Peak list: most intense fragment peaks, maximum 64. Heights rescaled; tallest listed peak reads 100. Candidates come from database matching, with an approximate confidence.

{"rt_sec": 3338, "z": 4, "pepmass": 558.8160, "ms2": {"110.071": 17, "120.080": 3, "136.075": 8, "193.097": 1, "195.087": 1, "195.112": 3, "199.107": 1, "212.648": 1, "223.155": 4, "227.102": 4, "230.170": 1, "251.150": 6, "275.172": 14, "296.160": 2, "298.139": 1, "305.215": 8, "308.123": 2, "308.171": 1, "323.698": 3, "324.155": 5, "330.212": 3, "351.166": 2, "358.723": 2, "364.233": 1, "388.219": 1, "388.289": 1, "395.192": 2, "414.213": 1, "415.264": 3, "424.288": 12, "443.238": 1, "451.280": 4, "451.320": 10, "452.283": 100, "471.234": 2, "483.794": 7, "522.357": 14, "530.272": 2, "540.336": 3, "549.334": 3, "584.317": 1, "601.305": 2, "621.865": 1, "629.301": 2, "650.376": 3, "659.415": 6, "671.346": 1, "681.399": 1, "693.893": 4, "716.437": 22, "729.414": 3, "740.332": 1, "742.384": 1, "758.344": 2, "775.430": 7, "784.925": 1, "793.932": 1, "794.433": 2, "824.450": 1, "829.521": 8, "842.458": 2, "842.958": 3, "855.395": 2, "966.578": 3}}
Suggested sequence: [TMTpro]-FPPEASGYLHIGHAK[TMTpro] (99%)
Mods: a TMTpro tag on the N-terminus and a TMTpro tag on K15 | Bonds covered: 14 of 14 | Order not fixed by the main ion series: none
Explained peaks: immonium H 110.07, immonium F 120.08, immonium Y 136.08, int. GH 195.09, int. PP 195.11, int. PE-CO 199.11, int. LH-CO 223.16, int. PE 227.10, int. LH 251.15, int. PEA 298.14, cleaved tag 305.22, int. SGY 308.12, int. HIG 308.17, int. PPE 324.16, y3++ 330.21, y4++ 358.72, int. LHI 364.23, int. PPEA 395.19, int. YLH 414.21, y5++ 415.26, a1 424.29, y1 451.32, b1 452.28, int. GYLH 471.23, y6++ 483.79, y2 522.36, y7++ 540.34, b2 549.33, y8++ 621.87, y9++ 650.38, y3 659.42, y10++ 693.89, y4 716.44, y11++ 729.41, b4 775.43, y12-H2O++ 784.93, y12++ 793.93, y12++ M+1 794.43, y5 829.52, y13++ 842.46, y13++ M+1 842.96, y6 966.58

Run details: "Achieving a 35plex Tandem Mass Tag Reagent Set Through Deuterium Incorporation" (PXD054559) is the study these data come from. The analysed material came from Homo sapiens. Sample details: material: cells. Digested with trypsin. MS2 fragmentation method: HCD.